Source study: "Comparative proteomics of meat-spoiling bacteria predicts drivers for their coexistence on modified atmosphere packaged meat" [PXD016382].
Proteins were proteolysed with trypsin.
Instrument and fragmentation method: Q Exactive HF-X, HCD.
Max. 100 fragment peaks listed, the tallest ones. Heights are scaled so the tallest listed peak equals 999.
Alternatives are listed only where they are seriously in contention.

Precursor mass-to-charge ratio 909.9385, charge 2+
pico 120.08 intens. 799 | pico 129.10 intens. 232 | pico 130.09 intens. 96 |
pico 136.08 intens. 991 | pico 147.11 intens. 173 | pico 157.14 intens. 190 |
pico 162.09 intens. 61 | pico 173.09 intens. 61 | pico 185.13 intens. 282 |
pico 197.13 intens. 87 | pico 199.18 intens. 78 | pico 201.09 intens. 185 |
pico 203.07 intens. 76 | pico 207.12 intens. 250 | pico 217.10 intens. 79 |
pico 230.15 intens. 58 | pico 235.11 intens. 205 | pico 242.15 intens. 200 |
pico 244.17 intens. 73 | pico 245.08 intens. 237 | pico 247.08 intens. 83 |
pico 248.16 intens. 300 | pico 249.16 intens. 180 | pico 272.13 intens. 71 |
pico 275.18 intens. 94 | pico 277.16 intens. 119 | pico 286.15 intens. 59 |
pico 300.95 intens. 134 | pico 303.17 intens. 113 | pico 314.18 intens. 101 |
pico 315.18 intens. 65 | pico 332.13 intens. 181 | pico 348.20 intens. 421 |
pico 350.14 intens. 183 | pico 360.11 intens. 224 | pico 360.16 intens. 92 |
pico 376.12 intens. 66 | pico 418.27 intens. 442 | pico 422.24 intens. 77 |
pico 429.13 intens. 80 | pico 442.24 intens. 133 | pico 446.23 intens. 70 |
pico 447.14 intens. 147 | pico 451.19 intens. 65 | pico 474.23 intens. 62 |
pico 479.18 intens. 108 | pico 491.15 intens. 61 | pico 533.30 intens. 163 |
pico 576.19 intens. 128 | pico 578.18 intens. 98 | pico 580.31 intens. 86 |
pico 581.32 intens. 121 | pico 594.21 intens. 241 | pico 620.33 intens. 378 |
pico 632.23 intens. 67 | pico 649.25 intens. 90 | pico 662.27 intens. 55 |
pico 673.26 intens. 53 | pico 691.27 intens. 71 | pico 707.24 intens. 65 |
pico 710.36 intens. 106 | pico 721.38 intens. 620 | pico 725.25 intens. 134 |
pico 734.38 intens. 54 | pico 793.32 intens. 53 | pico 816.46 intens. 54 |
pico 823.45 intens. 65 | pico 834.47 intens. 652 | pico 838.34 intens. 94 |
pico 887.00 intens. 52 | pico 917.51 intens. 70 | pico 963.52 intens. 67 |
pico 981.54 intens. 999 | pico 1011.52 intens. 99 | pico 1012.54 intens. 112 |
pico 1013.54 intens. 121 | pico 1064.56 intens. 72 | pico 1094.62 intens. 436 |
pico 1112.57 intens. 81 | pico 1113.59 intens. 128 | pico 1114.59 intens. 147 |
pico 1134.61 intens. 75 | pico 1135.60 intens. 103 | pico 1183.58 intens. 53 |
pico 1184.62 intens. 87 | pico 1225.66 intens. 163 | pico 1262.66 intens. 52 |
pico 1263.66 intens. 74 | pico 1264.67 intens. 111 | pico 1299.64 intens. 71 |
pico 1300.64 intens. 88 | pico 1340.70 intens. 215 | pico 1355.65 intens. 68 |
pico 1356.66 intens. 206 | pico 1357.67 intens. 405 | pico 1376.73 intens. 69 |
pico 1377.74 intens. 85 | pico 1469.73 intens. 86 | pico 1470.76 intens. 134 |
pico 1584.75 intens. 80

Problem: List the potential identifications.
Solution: FSDEDMLFLTSDGITK
ID confidence: very strong, 99%

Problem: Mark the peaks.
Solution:
y1 147.11
y2 248.16
y4 418.27
y5 533.30
y6 620.33
y7 721.38
y8 834.47
y9 981.54
y10 1094.62
y11 1225.66
y12 1340.70
y13 1469.73
y14 1584.75
b2 235.11
b3 350.14
b4 479.18
b5 594.21
b6 725.25
b7 838.34
y1-H2O 129.10
y1-NH3 130.09
y2-H2O 230.15
y8-H2O 816.46
y9-H2O 963.52
b2-H2O 217.10
b3-H2O 332.13
b6-H2O 707.24
a2 207.12
a4 451.19
internal-SD 203.07
internal-DE 245.08
internal-DM 247.08
internal-DED 360.11
internal-DML 360.16
internal-EDM 376.12
internal-SDED 447.14
internal-DEDM 491.15
immonium F 120.08

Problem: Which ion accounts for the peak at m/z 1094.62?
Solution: The peak at m/z 1094.62 belongs to y10, i.e. the last 10 residues (LFLTSDGITK), charge 1+.

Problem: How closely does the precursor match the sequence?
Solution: Taking 909.9269 as the calculated m/z, the error equals +12.7 ppm.

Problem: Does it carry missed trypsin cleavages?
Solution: No site was missed.